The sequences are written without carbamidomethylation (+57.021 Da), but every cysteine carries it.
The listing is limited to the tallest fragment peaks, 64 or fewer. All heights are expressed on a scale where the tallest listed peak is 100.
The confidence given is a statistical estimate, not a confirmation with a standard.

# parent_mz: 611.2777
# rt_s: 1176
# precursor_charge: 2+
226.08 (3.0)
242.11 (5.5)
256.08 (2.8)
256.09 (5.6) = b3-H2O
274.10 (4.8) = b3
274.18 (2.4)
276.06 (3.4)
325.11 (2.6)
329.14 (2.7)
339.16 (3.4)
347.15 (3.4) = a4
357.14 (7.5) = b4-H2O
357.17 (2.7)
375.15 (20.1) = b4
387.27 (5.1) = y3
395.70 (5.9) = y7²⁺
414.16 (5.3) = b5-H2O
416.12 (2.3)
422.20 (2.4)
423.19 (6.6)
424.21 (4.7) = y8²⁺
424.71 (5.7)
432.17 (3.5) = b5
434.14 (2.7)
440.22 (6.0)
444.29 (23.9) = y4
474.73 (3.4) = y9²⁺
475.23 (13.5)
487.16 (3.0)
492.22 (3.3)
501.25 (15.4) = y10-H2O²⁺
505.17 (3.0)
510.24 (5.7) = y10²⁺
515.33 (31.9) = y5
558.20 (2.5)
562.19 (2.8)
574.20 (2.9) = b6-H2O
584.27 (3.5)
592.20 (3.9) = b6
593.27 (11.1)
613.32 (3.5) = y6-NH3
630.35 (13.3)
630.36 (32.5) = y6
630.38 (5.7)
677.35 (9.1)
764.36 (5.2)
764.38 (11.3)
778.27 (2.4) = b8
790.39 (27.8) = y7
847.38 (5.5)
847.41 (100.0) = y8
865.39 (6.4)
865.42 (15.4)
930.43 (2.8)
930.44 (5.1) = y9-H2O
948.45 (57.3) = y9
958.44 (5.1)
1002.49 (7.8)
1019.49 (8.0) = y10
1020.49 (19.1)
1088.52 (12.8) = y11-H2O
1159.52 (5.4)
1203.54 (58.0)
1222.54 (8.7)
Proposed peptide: DSATGCDAGIVR
Confidence in the match: 0.99
Modifications: only the fixed ones
Molecular formula: C47H80N16O20S
Intensity explained: 59%
Protein: Phosphoribosylformylglycinamidine synthase subunit PurL (purL, Q9A5F0)
Species: Caulobacter vibrioides

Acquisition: The sample was prepared from Caulobacter vibrioides NA1000. The sample: strain: NA1000; medium: PYE. The digest was prepared with trypsin. The peptides were measured on timsTOF Pro.